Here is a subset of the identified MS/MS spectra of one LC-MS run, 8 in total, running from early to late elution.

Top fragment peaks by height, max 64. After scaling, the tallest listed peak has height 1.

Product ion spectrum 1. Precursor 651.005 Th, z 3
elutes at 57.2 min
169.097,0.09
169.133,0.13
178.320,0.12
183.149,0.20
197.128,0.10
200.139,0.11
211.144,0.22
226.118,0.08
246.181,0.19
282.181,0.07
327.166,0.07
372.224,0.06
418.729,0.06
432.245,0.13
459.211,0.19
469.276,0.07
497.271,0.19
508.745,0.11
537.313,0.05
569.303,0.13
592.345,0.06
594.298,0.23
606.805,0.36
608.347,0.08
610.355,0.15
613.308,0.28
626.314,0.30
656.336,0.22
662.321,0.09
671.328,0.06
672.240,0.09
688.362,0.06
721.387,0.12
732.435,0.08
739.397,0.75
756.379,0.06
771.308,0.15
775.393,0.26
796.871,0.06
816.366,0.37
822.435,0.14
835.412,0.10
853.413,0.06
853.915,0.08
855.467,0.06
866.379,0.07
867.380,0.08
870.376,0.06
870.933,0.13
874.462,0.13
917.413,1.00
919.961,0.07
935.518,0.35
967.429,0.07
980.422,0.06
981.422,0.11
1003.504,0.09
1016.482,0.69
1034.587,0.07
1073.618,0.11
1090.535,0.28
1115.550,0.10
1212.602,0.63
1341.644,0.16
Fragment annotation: 246.181 [y2 +VK]; 432.245 [y4 +GE]; 569.303 [y5 +H]; 656.336 [y6 +S]; 816.366 [y7 +C[Carbamidomethyl]]; 917.413 [y8 +T]; 459.211 [y8++]; 1016.482 [y9 +V]; 508.745 [y9++]; 1115.550 [y10 +V]; 1212.602 [y11 +P]; 606.805 [y11++]; 1341.644 [y12 +E]; 671.328 [y12++]; 756.379 [y14++ +GI]; 835.412 [y16++ +GT]; 870.933 [y17++ +A]; 613.308 [y18+++ +P]; 211.144 [b2 +LP]; 282.181 [b3 +A]; 497.271 [b6 +GTG]; 610.355 [b7 +I]; 739.397 [b8 +E]; 935.518 [b10 +PV]; 1034.587 [b11 +V]; 853.413 [b17++]; 662.321 [y12-H2O++]; 592.345 [b7-H2O]; 721.387 [b8-H2O]; 183.149 [a2]; 469.276 [a6]; 169.097 [internal PA]; 169.133 [internal PV-CO]; 197.128 [internal PV]; 226.118 [internal PAG]; 327.166 [internal PAGT]; 853.915 [b17++ iso1]
Proposed sequence: LPAGTGIEPVVTC[Carbamidomethyl]SHGEVK
Est. probability: 95%
Stretches of unproven order: G4-T5, G16-E17, V18-K19

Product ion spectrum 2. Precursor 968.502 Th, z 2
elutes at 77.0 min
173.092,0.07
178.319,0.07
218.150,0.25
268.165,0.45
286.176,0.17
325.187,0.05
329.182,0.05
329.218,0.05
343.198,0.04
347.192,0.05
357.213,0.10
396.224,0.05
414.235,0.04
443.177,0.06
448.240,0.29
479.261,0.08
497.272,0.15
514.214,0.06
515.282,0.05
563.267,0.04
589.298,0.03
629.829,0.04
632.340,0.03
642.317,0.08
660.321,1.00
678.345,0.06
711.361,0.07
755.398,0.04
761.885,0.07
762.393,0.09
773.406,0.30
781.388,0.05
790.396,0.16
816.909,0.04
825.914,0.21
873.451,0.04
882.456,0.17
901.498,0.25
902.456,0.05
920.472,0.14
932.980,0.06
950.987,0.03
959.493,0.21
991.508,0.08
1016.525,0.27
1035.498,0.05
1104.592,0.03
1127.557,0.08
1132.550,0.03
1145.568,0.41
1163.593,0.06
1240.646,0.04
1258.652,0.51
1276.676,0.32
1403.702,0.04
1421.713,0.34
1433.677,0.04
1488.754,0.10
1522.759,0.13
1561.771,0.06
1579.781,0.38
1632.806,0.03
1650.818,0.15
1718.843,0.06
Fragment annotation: 218.150 [y2 +AK]; 347.192 [y3 +E]; 448.240 [y4 +T]; 563.267 [y5 +D]; 660.321 [y6 +P]; 773.406 [y7 +L]; 901.498 [y8 +K]; 1016.525 [y9 +D]; 1145.568 [y10 +E]; 1258.652 [y11 +L]; 629.829 [y11++]; 1421.713 [y12 +Y]; 711.361 [y12++]; 1522.759 [y13 +T]; 761.885 [y13++]; 1579.781 [y14 +G]; 790.396 [y14++]; 1650.818 [y15 +A]; 825.914 [y15++]; 882.456 [y16++ +L]; 932.980 [y17++ +T]; 173.092 [b2 +AT]; 286.176 [b3 +L]; 357.213 [b4 +A]; 414.235 [b5 +G]; 515.282 [b6 +T]; 678.345 [b7 +Y]; 920.472 [b9 +LE]; 1035.498 [b10 +D]; 1163.593 [b11 +K]; 1276.676 [b12 +L]; 1488.754 [b14 +PD]; 1718.843 [b16 +TE]; 329.182 [y3-H2O]; 755.398 [y7-H2O]; 1127.557 [y10-H2O]; 1240.646 [y11-H2O]; 1403.702 [y12-H2O]; 1561.771 [y14-H2O]; 781.388 [y14-H2O++]; 1632.806 [y15-H2O]; 816.909 [y15-H2O++]; 873.451 [y16-H2O++]; 268.165 [b3-H2O]; 396.224 [b5-H2O]; 497.272 [b6-H2O]; 902.456 [b9-H2O]; 329.218 [a4]; 959.493 [precursor-H2O++]; 343.198 [internal TLAG]; 443.177 [internal PDTE]; 514.214 [internal PDTEA]; 762.393 [y13++ iso1]
Proposed sequence: ATLAGTYLEDKLPDTEAK
Est. probability: 99%
Stretches of unproven order: A17-K18

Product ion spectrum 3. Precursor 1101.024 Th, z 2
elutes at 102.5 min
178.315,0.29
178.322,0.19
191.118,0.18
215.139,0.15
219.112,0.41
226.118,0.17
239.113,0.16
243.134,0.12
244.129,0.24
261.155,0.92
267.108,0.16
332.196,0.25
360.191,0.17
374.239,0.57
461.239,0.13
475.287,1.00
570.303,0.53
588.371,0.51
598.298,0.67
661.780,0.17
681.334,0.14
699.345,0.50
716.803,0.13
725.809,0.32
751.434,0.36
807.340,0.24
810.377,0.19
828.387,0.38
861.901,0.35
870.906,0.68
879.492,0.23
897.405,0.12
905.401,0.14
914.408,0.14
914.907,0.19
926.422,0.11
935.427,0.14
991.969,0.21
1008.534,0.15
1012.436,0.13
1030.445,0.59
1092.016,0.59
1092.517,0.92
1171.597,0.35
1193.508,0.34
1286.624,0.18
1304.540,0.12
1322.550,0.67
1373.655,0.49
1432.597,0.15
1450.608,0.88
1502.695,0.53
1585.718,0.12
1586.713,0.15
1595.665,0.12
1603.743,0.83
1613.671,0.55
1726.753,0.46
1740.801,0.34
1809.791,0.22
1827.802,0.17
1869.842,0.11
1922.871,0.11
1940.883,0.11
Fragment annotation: 261.155 [y2 +NK]; 374.239 [y3 +L]; 475.287 [y4 +T]; 588.371 [y5 +L]; 751.434 [y6 +Y]; 879.492 [y7 +Q]; 1008.534 [y8 +E]; 1171.597 [y9 +Y]; 1286.624 [y10 +D]; 1373.655 [y11 +S]; 1502.695 [y12 +E]; 1603.743 [y13 +T]; 1740.801 [y14 +H]; 870.906 [y14++]; 1869.842 [y15 +E]; 935.427 [y15++]; 991.969 [y16++ +L]; 219.112 [b2 +AF]; 332.196 [b3 +L]; 461.239 [b4 +E]; 598.298 [b5 +H]; 699.345 [b6 +T]; 828.387 [b7 +E]; 1030.445 [b9 +SD]; 1193.508 [b10 +Y]; 1322.550 [b11 +E]; 661.780 [b11++]; 1450.608 [b12 +Q]; 725.809 [b12++]; 1613.671 [b13 +Y]; 807.340 [b13++]; 1726.753 [b14 +L]; 1827.802 [b15 +T]; 914.408 [b15++]; 1940.883 [b16 +L]; 244.129 [y2-NH3]; 1586.713 [y13-NH3]; 861.901 [y14-H2O++]; 926.422 [y15-H2O++]; 681.334 [b6-H2O]; 810.377 [b7-H2O]; 897.405 [b8-H2O]; 1012.436 [b9-H2O]; 1304.540 [b11-H2O]; 1432.597 [b12-H2O]; 716.803 [b12-H2O++]; 1595.665 [b13-H2O]; 1809.791 [b15-H2O]; 905.401 [b15-H2O++]; 1922.871 [b16-H2O]; 191.118 [a2]; 570.303 [a5]; 1092.016 [precursor-H2O++]; 1092.517 [precursor-NH3++]; 215.139 [internal LT]; 239.113 [internal HT]; 243.134 [internal LE]; 267.108 [internal EH]; 914.907 [b15++ iso1]
Proposed sequence: AFLEHTESDYEQYLTLNK
Est. probability: 99%
Stretches of unproven order: A1-F2, N17-K18

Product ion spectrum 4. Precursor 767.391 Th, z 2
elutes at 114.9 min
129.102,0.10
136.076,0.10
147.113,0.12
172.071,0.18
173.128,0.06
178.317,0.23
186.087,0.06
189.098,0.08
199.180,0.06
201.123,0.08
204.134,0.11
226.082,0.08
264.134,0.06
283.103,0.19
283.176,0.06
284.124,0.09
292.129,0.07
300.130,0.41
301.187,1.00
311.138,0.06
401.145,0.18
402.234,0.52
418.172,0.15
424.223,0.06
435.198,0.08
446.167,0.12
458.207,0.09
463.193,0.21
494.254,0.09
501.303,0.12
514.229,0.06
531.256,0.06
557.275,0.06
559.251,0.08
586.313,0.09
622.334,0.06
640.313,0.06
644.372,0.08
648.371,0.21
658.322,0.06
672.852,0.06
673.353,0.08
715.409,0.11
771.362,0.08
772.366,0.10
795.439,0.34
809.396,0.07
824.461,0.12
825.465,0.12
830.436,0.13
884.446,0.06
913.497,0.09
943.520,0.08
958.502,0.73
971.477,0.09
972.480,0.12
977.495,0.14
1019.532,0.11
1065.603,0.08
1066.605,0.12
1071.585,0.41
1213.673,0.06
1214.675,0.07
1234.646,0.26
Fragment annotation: 147.113 [y1 +K]; 204.134 [y2 +G]; 301.187 [y3 +P]; 402.234 [y4 +T]; 501.303 [y5 +V]; 648.371 [y6 +F]; 795.439 [y7 +F]; 958.502 [y8 +Y]; 1071.585 [y9 +I]; 1234.646 [y10 +Y]; 172.071 [b2 +GN]; 300.130 [b3 +Q]; 463.193 [b4 +Y]; 129.102 [y1-H2O]; 283.176 [y3-H2O]; 672.852 [y11-H2O++]; 283.103 [b3-NH3]; 446.167 [b4-NH3]; 559.251 [b5-NH3]; 435.198 [a4]; 173.128 [internal VT-CO]; 201.123 [internal VT]; 264.134 [internal QY-CO]; 292.129 [internal QY]; 311.138 [internal YF]; 424.223 [internal IYF]; 458.207 [internal YFF]; 557.275 [internal YFFV]; 136.076 [imm Y]; 673.353 [y11-H2O++ iso1]
Proposed sequence: GNQYIYFFVTPGK
Est. probability: 99%
Stretches of unproven order: G1-N2

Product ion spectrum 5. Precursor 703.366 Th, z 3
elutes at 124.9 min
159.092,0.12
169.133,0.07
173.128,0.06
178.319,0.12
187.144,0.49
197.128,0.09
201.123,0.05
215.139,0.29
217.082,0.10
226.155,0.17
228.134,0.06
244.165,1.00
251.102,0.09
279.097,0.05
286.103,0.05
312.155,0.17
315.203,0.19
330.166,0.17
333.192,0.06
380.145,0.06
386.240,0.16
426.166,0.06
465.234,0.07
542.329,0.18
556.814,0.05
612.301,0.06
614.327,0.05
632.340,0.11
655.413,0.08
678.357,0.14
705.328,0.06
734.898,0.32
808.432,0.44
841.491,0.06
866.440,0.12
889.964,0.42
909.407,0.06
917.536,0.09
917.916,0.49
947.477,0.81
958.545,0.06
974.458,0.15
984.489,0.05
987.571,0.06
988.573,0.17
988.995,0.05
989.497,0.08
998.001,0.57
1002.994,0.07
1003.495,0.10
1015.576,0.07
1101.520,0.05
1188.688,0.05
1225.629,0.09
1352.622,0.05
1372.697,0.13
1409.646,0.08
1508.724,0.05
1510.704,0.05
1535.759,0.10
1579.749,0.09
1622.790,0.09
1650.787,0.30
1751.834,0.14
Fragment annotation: 244.165 [y2 +PK]; 315.203 [y3 +A]; 386.240 [y4 +A]; 542.329 [y6 +GV]; 655.413 [y7 +L]; 841.491 [y8 +W]; 556.814 [y10++ +RD]; 614.327 [y11++ +D]; 678.357 [y12++ +Q]; 734.898 [y13++ +L]; 808.432 [y14++ +F]; 889.964 [y15++ +Y]; 947.477 [y16++ +D]; 998.001 [y17++ +T]; 215.139 [b2 +LT]; 330.166 [b3 +D]; 226.155 [y2-H2O]; 988.995 [y17-H2O++]; 989.497 [y17-NH3++]; 197.128 [b2-H2O]; 312.155 [b3-H2O]; 187.144 [a2]; 217.082 [internal TD]; 228.134 [internal GVA]; 251.102 [internal DY-CO]; 279.097 [internal DY]; 380.145 [internal TDY]; 426.166 [internal DYF]; 159.092 [imm W]
Proposed sequence: LTDYFLQDRDWLGVAAPK
Est. probability: 99%
Stretches of unproven order: R9-D10, G13-V14, P17-K18

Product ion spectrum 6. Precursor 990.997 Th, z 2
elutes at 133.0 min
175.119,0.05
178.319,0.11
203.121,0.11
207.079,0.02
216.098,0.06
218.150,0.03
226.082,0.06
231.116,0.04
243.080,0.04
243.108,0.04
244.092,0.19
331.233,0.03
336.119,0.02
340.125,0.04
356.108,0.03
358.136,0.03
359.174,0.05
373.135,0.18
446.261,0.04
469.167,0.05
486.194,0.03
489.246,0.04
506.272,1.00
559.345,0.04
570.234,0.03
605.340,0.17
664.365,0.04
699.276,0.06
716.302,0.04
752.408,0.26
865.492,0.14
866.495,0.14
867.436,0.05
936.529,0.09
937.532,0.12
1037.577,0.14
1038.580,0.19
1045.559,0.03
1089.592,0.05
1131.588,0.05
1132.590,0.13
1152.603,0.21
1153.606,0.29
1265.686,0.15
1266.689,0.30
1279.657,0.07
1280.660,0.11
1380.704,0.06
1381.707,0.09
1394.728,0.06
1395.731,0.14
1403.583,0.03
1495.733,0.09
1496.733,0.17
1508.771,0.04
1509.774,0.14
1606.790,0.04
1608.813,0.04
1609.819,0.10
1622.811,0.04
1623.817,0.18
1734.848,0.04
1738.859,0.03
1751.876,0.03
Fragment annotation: 175.119 [y1 +R]; 506.272 [y4 +PFS]; 605.340 [y5 +V]; 752.408 [y6 +F]; 865.492 [y7 +I]; 936.529 [y8 +A]; 1037.577 [y9 +T]; 1152.603 [y10 +D]; 1265.686 [y11 +L]; 1394.728 [y12 +E]; 1508.771 [y13 +N]; 1622.811 [y14 +N]; 231.116 [b2 +MV]; 359.174 [b3 +Q]; 716.302 [b6 +NNE]; 489.246 [y4-NH3]; 570.234 [b5-NH3]; 699.276 [b6-NH3]; 203.121 [a2]; 216.098 [internal NE-CO]; 226.082 [internal NE-H2O]; 243.108 [internal QN]; 244.092 [internal NE]; 340.125 [internal NNE-H2O]; 358.136 [internal NNE]; 486.194 [internal QNNE]; 866.495 [y7 iso1]; 1153.606 [y10 iso1]
Proposed sequence: MVQNNELDTAIFVPFSR
Est. probability: 99%
Stretches of unproven order: M1-V2, P14-S16

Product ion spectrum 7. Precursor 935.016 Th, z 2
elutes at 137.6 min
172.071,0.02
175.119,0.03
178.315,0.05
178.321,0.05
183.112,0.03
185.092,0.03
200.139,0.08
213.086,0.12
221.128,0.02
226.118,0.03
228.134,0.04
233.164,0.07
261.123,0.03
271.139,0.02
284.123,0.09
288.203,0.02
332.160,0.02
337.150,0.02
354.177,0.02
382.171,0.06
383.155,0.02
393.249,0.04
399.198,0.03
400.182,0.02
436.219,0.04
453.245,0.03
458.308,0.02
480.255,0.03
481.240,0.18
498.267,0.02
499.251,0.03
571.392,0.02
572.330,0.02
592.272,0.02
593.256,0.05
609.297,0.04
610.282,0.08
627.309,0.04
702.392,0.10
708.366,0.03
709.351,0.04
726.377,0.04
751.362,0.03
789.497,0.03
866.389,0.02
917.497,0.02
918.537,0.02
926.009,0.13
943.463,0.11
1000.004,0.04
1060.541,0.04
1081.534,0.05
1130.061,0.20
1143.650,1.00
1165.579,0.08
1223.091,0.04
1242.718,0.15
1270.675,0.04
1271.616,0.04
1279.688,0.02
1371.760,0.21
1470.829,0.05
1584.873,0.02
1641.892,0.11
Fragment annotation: 175.119 [y1 +R]; 288.203 [y2 +L]; 458.308 [y4 +AV]; 571.392 [y5 +L]; 789.497 [y7 +AF]; 918.537 [y8 +E]; 1143.650 [y10 +PQ]; 572.330 [y10++]; 1242.718 [y11 +V]; 1371.760 [y12 +E]; 1470.829 [y13 +V]; 1584.873 [y14 +N]; 1641.892 [y15 +G]; 228.134 [b2 +QV]; 399.198 [b4 +GN]; 498.267 [b5 +V]; 627.309 [b6 +E]; 726.377 [b7 +V]; 382.171 [b4-NH3]; 480.255 [b5-H2O]; 481.240 [b5-NH3]; 609.297 [b6-H2O]; 610.282 [b6-NH3]; 708.366 [b7-H2O]; 709.351 [b7-NH3]; 200.139 [a2]; 926.009 [precursor-H2O++]; 172.071 [internal GN]; 226.118 [internal PQ]; 271.139 [internal VGN]; 400.182 [internal GNVE]
Proposed sequence: QVGNVEVPQEAFLAVLR
Est. probability: 99%
Stretches of unproven order: Q1-V2, P8-Q9, A11-F12, A14-V15

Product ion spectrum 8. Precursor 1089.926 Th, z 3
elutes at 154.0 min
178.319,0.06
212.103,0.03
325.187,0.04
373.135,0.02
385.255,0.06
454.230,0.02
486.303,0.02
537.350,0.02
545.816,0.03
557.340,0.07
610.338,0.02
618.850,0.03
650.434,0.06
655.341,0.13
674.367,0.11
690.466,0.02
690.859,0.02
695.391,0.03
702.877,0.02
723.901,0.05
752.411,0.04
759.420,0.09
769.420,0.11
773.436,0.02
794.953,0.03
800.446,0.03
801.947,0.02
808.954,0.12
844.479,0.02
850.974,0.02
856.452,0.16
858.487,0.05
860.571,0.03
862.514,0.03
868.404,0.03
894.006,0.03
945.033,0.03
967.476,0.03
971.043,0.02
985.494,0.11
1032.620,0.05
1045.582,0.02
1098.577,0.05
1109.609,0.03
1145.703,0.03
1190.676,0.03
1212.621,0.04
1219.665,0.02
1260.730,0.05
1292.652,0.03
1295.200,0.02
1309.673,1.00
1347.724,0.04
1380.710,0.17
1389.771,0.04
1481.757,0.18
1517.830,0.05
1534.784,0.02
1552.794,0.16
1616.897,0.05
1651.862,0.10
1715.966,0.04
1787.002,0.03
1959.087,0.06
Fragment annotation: 385.255 [y3 +PLR]; 486.303 [y4 +T]; 557.340 [y5 +A]; 769.420 [y7 +PD]; 856.452 [y8 +S]; 985.494 [y9 +E]; 1098.577 [y10 +L]; 1212.621 [y11 +N]; 1309.673 [y12 +P]; 655.341 [y12++]; 1380.710 [y13 +A]; 690.859 [y13++]; 1481.757 [y14 +T]; 1552.794 [y15 +A]; 1651.862 [y16 +V]; 537.350 [b5]; 650.434 [b6 +L]; 860.571 [b8 +PL]; 1032.620 [b10 +GD]; 1145.703 [b11 +L]; 1260.730 [b12 +D]; 1389.771 [b13 +E]; 695.391 [b13++]; 1517.830 [b14 +Q]; 759.420 [b14++]; 1616.897 [b15 +V]; 808.954 [b15++]; 1715.966 [b16 +V]; 858.487 [b16++]; 1787.002 [b17 +A]; 894.006 [b17++]; 1959.087 [b19 +TA]; 967.476 [y9-H2O]; 1292.652 [y12-NH3]; 1534.784 [y15-H2O]; 800.446 [b15-NH3++]; 971.043 [b19-H2O++]; 212.103 [internal PN]; 325.187 [internal PNL]; 373.135 [internal DEQ]; 454.230 [internal PNLE]; 690.466 [internal PLRLPL]
Proposed sequence: GLPLRLPLGDLDEQVVATAPNLESPDATPLR
Est. probability: 99%
Stretches of unproven order: G1-R5, P7-L8, G9-D10, P25-D26, P29-R31

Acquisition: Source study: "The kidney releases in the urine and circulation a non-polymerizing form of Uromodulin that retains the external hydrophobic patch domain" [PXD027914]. Recorded for this sample: organism: Homo sapiens; method: Orbitrap Fusion Lumos, trypsin digest, EThcD. enzyme=trypsin. Fragmentation type: HCD.